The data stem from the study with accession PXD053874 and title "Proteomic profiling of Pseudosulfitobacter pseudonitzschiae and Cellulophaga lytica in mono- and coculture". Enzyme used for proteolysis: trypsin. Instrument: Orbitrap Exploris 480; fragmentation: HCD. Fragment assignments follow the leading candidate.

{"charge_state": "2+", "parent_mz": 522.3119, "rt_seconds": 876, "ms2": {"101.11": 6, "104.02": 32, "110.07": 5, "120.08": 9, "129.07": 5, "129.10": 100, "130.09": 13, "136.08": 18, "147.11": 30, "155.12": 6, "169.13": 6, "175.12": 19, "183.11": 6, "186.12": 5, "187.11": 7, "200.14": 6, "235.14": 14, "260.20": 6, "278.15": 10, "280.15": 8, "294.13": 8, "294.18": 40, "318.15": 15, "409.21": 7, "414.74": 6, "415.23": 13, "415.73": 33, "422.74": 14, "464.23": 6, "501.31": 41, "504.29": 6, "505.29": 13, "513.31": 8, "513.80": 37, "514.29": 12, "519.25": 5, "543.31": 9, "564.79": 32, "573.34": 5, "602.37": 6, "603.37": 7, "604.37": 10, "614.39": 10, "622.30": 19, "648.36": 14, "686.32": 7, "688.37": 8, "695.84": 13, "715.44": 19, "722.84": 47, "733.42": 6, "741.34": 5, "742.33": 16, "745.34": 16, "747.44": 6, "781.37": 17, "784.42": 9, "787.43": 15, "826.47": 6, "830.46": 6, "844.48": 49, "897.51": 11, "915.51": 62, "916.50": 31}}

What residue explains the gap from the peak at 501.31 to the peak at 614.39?
With a residue mass of 113.08, leucine or isoleucine (L/I) matches the gap of 113.08.

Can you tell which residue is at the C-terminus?
K (lysine).

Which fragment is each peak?
y1	147.11
y2	260.20
y5	501.31
y6	614.39
y7	715.44
y8	844.48
y8++	422.74
y9	915.51
b2	200.14
b5	543.31
b8	784.42
b9	897.51
y1-H2O	129.10
y1-NH3	130.09
y8-H2O	826.47
b2-NH3	183.11
a1	101.11
prec-NH3++	513.80

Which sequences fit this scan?
KAETLPSGLK, 99%

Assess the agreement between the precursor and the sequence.
A theoretical m/z of 522.3084 puts the error at +6.7 ppm.

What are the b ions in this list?
b2, b5, b8 and b9.